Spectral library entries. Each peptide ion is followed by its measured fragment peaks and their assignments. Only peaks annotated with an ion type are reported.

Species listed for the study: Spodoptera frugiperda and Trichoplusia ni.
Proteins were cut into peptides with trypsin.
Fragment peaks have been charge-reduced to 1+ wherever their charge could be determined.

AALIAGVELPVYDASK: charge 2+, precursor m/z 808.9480
- 129.102=8 = y1-H2O
- 136.075=11 = immonium Y
- 143.082=8 = b2
- 147.113=3 = y1
- 157.098=2 = GV internal
- 157.134=2 = AL-CO internal
- 169.134=3 = PV-CO internal
- 185.128=4 = AL internal
- 197.129=3 = PV internal
- 199.181=9 = LI-CO internal
- 211.144=14 = LP internal
- 227.176=2 = LI internal
- 229.121=2 = VE internal
- 234.145=2 = y2
- 242.151=3 = IAG internal
- 256.166=85 = b3
- 298.211=11 = ALI internal
- 305.181=4 = y3
- 310.214=3 = LPV internal
- 341.256=10 = a4
- 357.177=3 = AGVE internal
- 369.248=18 = b4
- 412.295=3 = a5
- 420.209=13 = y4
- 440.289=4 = b5
- 475.219=19 = PVYD internal
- 546.259=3 = PVYDA internal
- 583.274=21 = y5
- 725.417=3 = b8
- 761.377=3 = y7-H2O
- 779.396=100 = y7
- 892.484=29 = y8
- 1003.510=3 = y9-H2O
- 1021.521=38 = y9
- 1120.605=3 = y10
- 1177.607=74 = y11
- 1248.650=66 = y12
- 1361.721=3 = y13
Conf.: confident

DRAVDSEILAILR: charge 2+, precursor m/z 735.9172
- 175.119=3 = y1
- 255.109=2 = b2-NH3
- 557.267=2 = b5
- 914.568=7 = y8
- 1029.597=3 = y9
- 1070.551=2 = b10
- 1355.800=15 = y12
- 1470.830=100 = precursor
Conf.: confident

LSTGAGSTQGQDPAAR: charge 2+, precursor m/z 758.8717
- 175.119=28 = y1
- 414.246=100 = y4
- 529.276=14 = y5
- 714.352=45 = y7
- 842.410=23 = y8
- 943.459=48 = y9
- 1030.488=9 = y10
- 1087.512=74 = y11
- 1215.569=20 = y13
Conf.: confident